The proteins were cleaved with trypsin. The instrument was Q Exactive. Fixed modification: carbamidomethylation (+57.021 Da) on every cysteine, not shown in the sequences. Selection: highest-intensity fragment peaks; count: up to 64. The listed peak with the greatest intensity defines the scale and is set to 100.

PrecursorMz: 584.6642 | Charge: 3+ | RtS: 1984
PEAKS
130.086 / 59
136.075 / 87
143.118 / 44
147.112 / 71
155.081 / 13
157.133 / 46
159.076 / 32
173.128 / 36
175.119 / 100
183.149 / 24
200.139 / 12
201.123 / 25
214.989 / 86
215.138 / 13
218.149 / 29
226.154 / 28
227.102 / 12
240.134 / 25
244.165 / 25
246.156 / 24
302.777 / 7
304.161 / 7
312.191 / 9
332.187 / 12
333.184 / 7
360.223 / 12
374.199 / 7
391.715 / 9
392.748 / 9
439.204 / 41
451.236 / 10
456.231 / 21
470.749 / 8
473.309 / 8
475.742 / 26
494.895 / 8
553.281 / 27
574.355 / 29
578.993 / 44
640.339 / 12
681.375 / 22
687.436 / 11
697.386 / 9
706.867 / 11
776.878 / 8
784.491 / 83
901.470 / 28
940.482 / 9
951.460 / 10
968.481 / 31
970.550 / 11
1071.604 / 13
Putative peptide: QGRNPKTGEPLTIAAAK 99%
Mods: none | Elemental formula: C75H130N24O24 | Precursor mass error: +1.0 ppm | Explained intensity: 54% | Precursor neutral mass: 1750.971 Da
Fragment ions: y8+ (784.49), y1+ (147.11), y1-NH3+ (130.09), precursor-NH3+++ (578.99), b4-NH3+ (439.20), internal TG (159.08), b9+ (968.48), y6+ (574.36), y2+ (218.15), internal PK (226.15), b5+ (553.28), b9-H2O++ (475.74), y2-NH3+ (201.12), b6+ (681.38), b4+ (456.23), y11+ (1071.60), internal LT (215.14), y2-H2O+ (200.14), b6-H2O++ (332.19), y4+ (360.22), internal EP (227.10), b12++ (640.34), y7+ (687.44), y10+ (970.55), b9-NH3+ (951.46), y8++ (392.75), b7++ (391.72), y14-NH3++ (697.39), internal PLT (312.19), y5+ (473.31)